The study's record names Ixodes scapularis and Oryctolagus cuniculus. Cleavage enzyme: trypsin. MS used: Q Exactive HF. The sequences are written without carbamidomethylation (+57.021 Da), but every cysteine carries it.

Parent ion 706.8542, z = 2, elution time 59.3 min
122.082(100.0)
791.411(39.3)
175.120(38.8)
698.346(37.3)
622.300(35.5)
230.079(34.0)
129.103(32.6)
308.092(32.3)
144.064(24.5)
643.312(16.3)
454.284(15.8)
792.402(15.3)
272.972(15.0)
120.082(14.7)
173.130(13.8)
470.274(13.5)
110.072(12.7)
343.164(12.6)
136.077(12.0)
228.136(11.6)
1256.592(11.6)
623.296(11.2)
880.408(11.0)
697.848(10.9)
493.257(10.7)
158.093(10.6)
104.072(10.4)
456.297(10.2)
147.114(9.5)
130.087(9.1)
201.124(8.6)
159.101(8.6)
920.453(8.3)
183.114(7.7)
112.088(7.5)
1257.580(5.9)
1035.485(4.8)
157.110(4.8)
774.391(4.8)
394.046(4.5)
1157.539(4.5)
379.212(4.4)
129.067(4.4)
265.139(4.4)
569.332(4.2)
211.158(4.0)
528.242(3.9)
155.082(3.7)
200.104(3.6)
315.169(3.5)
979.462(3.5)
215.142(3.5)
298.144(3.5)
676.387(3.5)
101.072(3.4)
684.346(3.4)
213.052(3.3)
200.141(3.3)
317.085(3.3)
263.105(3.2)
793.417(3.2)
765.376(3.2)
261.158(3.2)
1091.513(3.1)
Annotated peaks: 175.120 -> y1 | 379.212 -> y3 | 493.257 -> y4 | 622.300 -> y5 | 1157.539 -> y10 | 1256.592 -> y11 | 676.387 -> b6 | 791.411 -> b7 | 920.453 -> b8 | 1091.513 -> b10 | 157.110 -> y1-H2O | 158.093 -> y1-NH3 | 774.391 -> b7-NH3 | 697.848 -> precursor-H2O++ | 698.346 -> precursor-NH3++ | 112.088 -> Imm-R-NH3 | 120.082 -> Imm-F | 136.077 -> Imm-Y
Peptide call: RVSYVADENGFR (prob. 0.99)
Elemental formula: C61H93N19O20 | Monoisotopic mass: 1411.6844 Da | Error: +6.7 ppm | Bonds covered: 8 of 11 | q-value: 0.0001 | From protein: Cuticular protein, putative (8028330, B7PDK2) | Observed mass: 1411.694 Da | Order not fixed by the main ion series: S3-A6